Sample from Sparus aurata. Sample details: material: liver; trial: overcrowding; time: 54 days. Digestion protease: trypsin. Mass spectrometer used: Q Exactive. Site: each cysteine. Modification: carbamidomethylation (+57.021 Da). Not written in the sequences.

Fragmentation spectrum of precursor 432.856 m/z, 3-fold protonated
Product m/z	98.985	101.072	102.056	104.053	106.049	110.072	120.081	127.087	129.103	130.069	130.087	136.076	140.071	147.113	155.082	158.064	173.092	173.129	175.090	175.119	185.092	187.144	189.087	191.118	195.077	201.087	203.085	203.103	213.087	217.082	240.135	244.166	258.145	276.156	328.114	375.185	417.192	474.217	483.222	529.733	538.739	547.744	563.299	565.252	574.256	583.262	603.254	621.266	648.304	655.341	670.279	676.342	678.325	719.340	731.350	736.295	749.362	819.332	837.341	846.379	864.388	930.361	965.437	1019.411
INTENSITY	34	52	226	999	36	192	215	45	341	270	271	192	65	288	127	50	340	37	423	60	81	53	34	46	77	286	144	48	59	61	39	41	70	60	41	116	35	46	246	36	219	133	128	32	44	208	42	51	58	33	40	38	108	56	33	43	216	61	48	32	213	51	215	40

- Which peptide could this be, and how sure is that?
  MAETDADRMEK (0.99)

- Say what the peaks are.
  imm. M 104.053
a2 175.090
y1-H2O 129.103
int(AE-CO) 173.092
y1 147.113
int(AE) 201.087
y1-NH3 130.087
y2-NH3(2+) 130.069
y8(2+) 483.222
imm. E 102.056
y9-H2O(2+) 538.739
y6 749.362
y8 965.437
y7 864.388
y10(2+) 583.262
b2 203.085
y9(2+) 547.744
y4 563.299
y6(2+) 375.185
y5 678.325
y2-H2O 258.145
int(TD) 217.082
y2 276.156
y8-H2O(2+) 474.217
y10-H2O(2+) 574.256
int(RME) 417.192
int(TD-CO) 189.087
y6-H2O 731.350
y7-H2O 846.379

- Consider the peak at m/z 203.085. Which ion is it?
  m/z 203.085, ion b2, the first 2 residues (MA), charge 1+.

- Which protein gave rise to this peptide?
  Lysozyme g (lys, B2RFG5), residues 35 to 45 (other genes whose proteins hold it: 1).

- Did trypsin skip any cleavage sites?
  Cleavage did not occur after R8; the total is 1.